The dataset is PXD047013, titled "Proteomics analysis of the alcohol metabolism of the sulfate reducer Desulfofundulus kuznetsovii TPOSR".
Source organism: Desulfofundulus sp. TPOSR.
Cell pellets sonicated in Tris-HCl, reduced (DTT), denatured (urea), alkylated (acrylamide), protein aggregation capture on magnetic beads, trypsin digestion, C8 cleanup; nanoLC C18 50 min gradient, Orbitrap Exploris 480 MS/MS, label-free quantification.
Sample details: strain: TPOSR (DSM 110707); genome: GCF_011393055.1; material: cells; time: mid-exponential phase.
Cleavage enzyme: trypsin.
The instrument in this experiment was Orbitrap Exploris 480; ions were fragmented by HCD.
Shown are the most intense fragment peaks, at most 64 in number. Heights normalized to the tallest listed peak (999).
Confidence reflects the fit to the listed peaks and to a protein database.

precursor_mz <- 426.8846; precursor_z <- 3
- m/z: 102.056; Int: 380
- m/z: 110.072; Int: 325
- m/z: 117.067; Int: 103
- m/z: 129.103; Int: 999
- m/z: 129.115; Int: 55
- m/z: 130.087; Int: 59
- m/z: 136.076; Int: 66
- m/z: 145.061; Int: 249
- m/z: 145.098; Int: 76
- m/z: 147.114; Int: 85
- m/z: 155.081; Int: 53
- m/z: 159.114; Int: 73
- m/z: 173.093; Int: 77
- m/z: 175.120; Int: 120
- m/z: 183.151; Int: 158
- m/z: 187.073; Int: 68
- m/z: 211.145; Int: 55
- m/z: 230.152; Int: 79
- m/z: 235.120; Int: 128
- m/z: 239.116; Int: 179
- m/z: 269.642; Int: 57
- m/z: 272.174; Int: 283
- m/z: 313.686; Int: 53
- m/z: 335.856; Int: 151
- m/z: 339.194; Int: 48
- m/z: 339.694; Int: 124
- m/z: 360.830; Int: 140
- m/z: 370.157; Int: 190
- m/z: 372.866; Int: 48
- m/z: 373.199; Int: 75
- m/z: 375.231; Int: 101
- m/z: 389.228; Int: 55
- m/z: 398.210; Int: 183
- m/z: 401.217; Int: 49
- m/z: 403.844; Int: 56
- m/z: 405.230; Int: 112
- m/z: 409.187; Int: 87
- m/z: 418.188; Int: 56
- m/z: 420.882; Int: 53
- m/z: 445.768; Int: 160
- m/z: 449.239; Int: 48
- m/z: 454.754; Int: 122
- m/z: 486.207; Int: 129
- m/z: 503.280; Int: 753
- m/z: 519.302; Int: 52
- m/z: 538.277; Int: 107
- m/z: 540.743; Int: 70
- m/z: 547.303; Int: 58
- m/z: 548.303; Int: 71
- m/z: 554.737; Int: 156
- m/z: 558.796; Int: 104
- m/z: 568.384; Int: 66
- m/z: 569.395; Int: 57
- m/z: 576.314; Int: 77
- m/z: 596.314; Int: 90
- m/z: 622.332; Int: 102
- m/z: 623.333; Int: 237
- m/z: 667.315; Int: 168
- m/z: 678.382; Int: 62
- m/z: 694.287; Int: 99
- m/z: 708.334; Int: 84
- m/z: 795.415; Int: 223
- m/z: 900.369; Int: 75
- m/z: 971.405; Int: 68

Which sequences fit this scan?
* SGEPIKEHEPR, probability 0.90

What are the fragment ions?
ion	m/z
imm E	102.056
imm H	110.072
a2	117.067
imm R	129.115
b2	145.061
y1	175.120
y4 2+	269.642
y2	272.174
y8 3+	335.856
y6 2+	398.210
y3	401.217
p-H2O 3+	420.882
y7 2+	454.754
y8 2+	503.280
y4	538.277
y9-H2O 2+	558.796
y10 2+	596.314
y5	667.315
y6	795.415